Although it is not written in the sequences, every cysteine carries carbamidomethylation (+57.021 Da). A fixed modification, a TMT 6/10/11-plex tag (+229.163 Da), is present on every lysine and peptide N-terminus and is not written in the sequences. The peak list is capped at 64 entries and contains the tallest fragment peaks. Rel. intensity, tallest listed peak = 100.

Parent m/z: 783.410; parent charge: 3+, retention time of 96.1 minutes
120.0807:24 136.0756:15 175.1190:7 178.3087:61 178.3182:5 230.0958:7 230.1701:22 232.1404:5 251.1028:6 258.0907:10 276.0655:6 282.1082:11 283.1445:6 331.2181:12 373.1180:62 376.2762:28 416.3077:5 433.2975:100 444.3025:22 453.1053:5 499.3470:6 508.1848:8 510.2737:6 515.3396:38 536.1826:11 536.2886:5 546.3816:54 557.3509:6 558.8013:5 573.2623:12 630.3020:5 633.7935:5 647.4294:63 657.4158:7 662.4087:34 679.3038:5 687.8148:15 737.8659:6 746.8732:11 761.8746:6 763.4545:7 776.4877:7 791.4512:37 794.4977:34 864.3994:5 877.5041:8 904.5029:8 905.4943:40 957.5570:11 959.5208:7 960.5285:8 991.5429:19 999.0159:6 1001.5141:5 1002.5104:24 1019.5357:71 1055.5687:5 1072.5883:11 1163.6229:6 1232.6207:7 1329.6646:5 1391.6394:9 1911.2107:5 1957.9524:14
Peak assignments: 376.2762 y(1) +K | 433.2975 y(2) +G | 546.3816 y(3) +L | 647.4294 y(4) +T | 794.4977 y(5) +F | 957.5570 y(6) +Y | 1072.5883 y(7) +D | 1232.6207 y(8) +C | 1329.6646 y(9) +P | 331.2181 b(1) +T | 444.3025 b(2) +I | 515.3396 b(3) +A | 662.4087 b(4) +F | 791.4512 b(5) +E | 905.4943 b(6) +N | 1019.5357 b(7) +N | 1391.6394 b(10) +PCD | 776.4877 y(5)-H2O | 1055.5687 y(7)-NH3 | 1002.5104 b(7)-NH3 | 416.3077 a(2) | 763.4545 a(5) | 877.5041 a(6) | 991.5429 a(7) | 230.0958 int PC-CO | 258.0907 int PC | 276.0655 int CD | 373.1180 int PCD | 536.1826 int PCDY | 120.0807 immonium F | 136.0756 immonium Y | 230.1701 whole tag
Proposed peptide: TIAFENNPCDYFTLGK 90%
Modified residues: only the fixed ones
Neutral mass: 2347.208 Da
Residues whose order the peaks leave open: none

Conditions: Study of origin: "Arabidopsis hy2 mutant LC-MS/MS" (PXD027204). Sample origin: Arabidopsis thaliana. Recorded for this sample: strain: Col-4; material: seedlings; genotype: wild type; medium: half-strength Murashige and Skoog, 1% sucrose, agar; fraction: 5. Peptides were generated by digestion with trypsin. The spectra come from Orbitrap Fusion Lumos, and fragmentation was by HCD.